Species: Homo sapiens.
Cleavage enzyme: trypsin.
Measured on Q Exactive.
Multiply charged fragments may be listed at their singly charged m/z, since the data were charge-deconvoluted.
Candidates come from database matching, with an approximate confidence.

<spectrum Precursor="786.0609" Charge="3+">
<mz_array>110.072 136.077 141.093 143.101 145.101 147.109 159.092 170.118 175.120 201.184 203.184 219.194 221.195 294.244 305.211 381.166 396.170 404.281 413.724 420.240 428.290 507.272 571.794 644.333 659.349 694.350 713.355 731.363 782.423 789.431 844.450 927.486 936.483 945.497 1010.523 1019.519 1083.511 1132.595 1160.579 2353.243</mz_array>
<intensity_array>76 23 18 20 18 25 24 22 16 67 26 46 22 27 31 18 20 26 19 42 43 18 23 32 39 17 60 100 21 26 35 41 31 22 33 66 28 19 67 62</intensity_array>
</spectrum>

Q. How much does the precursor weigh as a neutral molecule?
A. 2355.161 Da, found by subtracting 1.00728 from the m/z and multiplying the difference by 3.

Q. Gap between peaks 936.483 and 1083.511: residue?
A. Subtraction gives 147.028, which matches the residue mass of methionine (M) with oxidation (147.035).

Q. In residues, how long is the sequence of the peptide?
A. A total of 18 residues.

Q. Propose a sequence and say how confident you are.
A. (itraq8)-DSHSLTTNIM(ox)EILRGDFS
Confidence: 99%

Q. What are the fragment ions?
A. 694.350 -> y6, 936.483 -> y8, 1083.511 -> y9, 420.240 -> b1, 507.272 -> b2, 644.333 -> b3, 731.363 -> b4, 844.450 -> b5, 945.497 -> b6, 1160.579 -> b8, 789.431 -> y7-H2O, 1019.519 -> y9-CH4SO, 713.355 -> b4-H2O, 413.724 -> b5-H2O++, 927.486 -> b6-H2O, 571.794 -> b8-H2O++, 1132.595 -> a8, 110.072 -> immonium H, 305.211 -> cleaved tag

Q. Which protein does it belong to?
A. Fibrinogen alpha chain (FGA, P02671), residues 101 to 118.

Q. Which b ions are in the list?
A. b1, b2, b3, b4, b5, b6 and b8.

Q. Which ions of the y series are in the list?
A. y6, y8 and y9.

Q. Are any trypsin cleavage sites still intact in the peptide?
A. Yes: after R14 (1 in all).